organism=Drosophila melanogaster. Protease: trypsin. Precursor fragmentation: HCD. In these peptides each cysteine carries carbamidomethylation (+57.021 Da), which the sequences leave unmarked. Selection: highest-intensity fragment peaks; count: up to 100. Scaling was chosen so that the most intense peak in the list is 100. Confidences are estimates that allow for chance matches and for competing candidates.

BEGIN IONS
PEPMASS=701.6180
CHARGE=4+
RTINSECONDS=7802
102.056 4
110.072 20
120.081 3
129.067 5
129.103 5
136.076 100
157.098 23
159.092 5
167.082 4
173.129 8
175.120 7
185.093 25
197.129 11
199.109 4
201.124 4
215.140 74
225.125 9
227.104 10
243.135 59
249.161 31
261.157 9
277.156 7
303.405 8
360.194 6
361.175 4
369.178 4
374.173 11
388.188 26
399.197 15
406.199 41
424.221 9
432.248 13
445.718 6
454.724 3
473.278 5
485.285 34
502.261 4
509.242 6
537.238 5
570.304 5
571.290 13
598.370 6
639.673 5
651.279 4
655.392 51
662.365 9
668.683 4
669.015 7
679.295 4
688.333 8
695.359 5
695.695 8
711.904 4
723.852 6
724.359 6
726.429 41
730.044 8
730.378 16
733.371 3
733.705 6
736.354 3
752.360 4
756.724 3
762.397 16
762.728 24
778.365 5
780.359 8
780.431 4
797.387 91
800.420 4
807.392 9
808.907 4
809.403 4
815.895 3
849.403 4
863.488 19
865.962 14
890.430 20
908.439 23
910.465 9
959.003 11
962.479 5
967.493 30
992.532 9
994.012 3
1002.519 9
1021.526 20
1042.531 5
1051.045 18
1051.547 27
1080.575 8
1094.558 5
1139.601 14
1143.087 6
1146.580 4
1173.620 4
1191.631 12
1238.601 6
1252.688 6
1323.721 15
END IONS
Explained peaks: immonium Y 136.08 | a2+ 215.14 | b2+ 243.14 | y6+ 655.39 | y7+ 726.43 | b3+ 406.20 | y4+ 485.29 | internal IY-CO 249.16 | y19++ 13C 1051.55 | b3-H2O+ 388.19 | internal PS 185.09 | y21+++ 13C 762.73 | internal PS-CO 157.10 | immonium H 110.07 | y8+ 863.49 | y19++ 1051.05 | y20+++ 13C 730.38 | y21+++ 762.40 | y12+ 1323.72 | y16++ 865.96 | y10+ 1139.60 | y8++ 432.25 | y17++ 959.00 | internal PV 197.13 | b2-H2O+ 225.13 | y9+ 992.53 | y18++ 1002.52 | y12++ 662.37 | y20+++ 730.04 | internal IY 277.16 | y18+++ 13C 669.02 | y1+ 175.12 | y21++ 1143.09 | y5+ 598.37 | y11+ 1252.69 | b17-NH3++ 962.48 | y17+++ 639.67 | y20++ 1094.56 | y10++ 570.30 | immonium W 159.09 | internal AG 129.07 | y19-NH3++ 1042.53 | y18+++ 668.68 | internal PS-H2O 167.08 | internal PSWGNH 679.30 | b7+ 800.42 | a1+ 102.06 | y14++ 780.43 | internal PSPS 369.18 | y13++ 711.90 | y18-NH3++ 994.01 | immonium F 120.08
Rank 1: EIYIPSPSWGNHVAIFEHAGLPVNR
Estimated confidence: very strong
Molecular formula: C130H191N35O35
Theoretical neutral mass: 2802.4242 Da
Mass error: +6.7 ppm
Share of listed intensity explained: 66%
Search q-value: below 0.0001
Observed mass: 2802.443 Da
Further peaks fit a co-eluting peptide: SLDKEYATIIGIPEFYNK (3+, m/z 701.04): b2+ 201.12 | y2+ 261.16 | y3+ 424.22 | y4+ 571.29 | b6+ 736.35 | y6+ 797.39 | b7+ 807.39 | b8+ 908.44 | y7+ 910.47 | y8+ 967.49 | b9+ 1021.53 | y9+ 1080.58 | b11+ 1191.63